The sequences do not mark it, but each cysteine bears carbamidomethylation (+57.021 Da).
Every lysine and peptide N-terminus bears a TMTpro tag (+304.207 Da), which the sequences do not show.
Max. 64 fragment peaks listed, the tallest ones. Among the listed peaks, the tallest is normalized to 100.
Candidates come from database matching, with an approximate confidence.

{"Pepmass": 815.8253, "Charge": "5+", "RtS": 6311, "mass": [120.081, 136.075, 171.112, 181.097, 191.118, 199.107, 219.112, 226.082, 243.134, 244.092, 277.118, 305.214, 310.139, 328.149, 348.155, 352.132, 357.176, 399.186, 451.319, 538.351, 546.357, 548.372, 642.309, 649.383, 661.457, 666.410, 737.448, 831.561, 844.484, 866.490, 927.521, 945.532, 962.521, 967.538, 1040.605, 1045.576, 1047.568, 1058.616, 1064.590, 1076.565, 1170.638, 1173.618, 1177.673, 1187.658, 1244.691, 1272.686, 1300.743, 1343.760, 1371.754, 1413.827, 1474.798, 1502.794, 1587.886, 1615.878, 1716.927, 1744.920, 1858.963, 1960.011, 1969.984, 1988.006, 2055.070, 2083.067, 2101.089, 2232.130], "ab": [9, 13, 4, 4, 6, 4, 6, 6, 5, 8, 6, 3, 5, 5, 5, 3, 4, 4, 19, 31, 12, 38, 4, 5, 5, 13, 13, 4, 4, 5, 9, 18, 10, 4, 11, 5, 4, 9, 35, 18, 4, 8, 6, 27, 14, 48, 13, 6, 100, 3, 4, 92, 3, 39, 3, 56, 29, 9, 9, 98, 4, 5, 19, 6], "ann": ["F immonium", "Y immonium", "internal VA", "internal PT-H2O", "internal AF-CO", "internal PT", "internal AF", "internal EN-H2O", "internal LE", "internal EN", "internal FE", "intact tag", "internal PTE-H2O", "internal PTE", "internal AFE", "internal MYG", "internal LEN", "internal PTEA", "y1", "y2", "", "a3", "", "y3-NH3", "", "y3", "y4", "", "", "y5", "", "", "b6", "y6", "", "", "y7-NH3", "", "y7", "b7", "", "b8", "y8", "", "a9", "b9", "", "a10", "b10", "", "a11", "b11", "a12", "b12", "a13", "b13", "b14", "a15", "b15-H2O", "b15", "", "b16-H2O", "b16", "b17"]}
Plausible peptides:
1) SAIRDDNPVVMLENELMYGVAFELPTEAQSK 99%
Modifications: only the fixed ones | Explained intensity: 87% | From protein: Pyruvate dehydrogenase E1 component subunit beta, mitochondrial (Pdhb, P49432) | Residues: 189-219 | Measured neutral mass: 4074.090 Da

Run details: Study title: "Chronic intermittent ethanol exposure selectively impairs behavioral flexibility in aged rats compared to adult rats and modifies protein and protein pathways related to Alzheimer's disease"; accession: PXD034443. In terms of species, the sample is from Rattus norvegicus. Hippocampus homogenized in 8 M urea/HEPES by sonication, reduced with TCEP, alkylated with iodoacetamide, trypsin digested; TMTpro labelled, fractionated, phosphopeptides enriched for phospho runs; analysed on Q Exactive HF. The sample: material: hippocampus; time: young adult (8 weeks old at start); tmt mix: ethanol gavage and water gavage rats; fraction: 23. Digestion of the proteins employed trypsin. Spectrometer: Q Exactive HF.